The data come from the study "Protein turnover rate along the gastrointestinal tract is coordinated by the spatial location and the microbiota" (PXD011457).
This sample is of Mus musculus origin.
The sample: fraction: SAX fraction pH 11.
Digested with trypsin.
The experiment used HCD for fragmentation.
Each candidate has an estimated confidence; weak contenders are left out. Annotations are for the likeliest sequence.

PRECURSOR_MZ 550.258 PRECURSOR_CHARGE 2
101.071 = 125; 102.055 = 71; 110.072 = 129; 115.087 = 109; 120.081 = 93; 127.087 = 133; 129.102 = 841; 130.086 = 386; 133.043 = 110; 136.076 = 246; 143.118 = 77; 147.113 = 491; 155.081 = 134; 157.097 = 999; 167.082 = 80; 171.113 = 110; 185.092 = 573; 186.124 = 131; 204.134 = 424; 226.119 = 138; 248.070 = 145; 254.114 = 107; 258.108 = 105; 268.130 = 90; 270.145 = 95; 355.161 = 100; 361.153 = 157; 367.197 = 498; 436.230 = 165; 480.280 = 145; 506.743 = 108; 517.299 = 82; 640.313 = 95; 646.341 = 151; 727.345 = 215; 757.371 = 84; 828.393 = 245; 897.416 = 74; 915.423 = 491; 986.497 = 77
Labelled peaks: 147.113 [y1 +K], 204.134 [y2 +G], 367.197 [y3 +Y], 480.280 [y4 +L], 640.313 [y5 +C[Carbamidomethyl]], 727.345 [y6 +S], 828.393 [y7 +T], 915.423 [y8 +S], 506.743 [y9^2 +P], 185.092 [b2 +SP], 129.102 [y1-H2O], 130.086 [y1-NH3], 186.124 [y2-H2O], 897.416 [y8-H2O], 167.082 [b2-H2O], 254.114 [b3-H2O], 355.161 [b4-H2O], 157.097 [a2], 248.070 [internal SC[Carbamidomethyl]], 361.153 [internal SC[Carbamidomethyl]L], 133.043 [Imm-C(cam)], 136.076 [Imm-Y]
Likeliest peptide: SPSTSC[Carbamidomethyl]LYGK
ID confidence: almost certain, 99%
Other candidates: -
PTMs: carbamidomethylation on C6
Chemical formula: C46H74N12O17S
Calculated mass: 1098.5016 Da
Intensity explained: 77%
Bonds covered: 9 of 9
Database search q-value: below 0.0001
Organism: Mus musculus
Residues whose order the peaks leave open: none